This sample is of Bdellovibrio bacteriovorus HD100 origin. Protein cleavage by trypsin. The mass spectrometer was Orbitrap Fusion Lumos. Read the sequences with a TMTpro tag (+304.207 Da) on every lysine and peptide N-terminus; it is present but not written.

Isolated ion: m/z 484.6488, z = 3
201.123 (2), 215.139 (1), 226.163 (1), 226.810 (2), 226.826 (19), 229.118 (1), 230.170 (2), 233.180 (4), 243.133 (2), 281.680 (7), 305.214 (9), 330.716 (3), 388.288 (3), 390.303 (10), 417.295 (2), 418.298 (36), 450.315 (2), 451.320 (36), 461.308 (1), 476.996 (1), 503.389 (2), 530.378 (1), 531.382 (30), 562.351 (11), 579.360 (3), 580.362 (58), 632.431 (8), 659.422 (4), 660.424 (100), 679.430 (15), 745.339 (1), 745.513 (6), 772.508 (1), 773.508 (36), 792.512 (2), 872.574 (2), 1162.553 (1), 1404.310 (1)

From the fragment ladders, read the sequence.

Given a precursor m/z of 484.6488 and a charge of 3+, the neutral mass equals 1450.925 Da.

y ladder (C-terminus first), start = water + proton (19.018):
y1 451.320: +432.302 = K(+304.21)
y2 580.362: +129.042 = E
y3 679.430: +99.068 = V
y4 792.512: +113.082 = L/I
Beyond the last y ion, up to the whole peptide (MH+): 659.42 = unidentified residues

b ions read from the N-terminal end; the starting point is a proton (1.007):
b1 418.298: +417.291 = L/I with the terminal +304.21
b2 531.382: +113.084 = L/I
b3 660.424: +129.042 = E
b4 773.508: +113.084 = L/I
b5 872.574: +99.066 = V
Remainder from the last b ion to MH+ minus water: 561.35 = a gap that may be E + K(+304.21) (this step gives no order)

The peptide assignment is IIELVEK, for which the calculated mass is 1450.926 Da. Telling L from I takes more than these masses.

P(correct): 95%
Marked peaks: 201.123 (VE-CO internal), 215.139 (IE-CO internal), 226.163 (y1++), 229.118 (VE internal), 243.133 (IE internal), 281.680 (y2-H2O++), 305.214 (whole tag), 390.303 (a1+), 418.298 (b1+), 451.320 (y1+), 503.389 (a2+), 531.382 (b2+), 562.351 (y2-H2O+), 580.362 (y2+), 632.431 (a3+), 660.424 (b3+), 679.430 (y3+), 745.513 (a4+), 773.508 (b4+), 792.512 (y4+), 872.574 (b5+)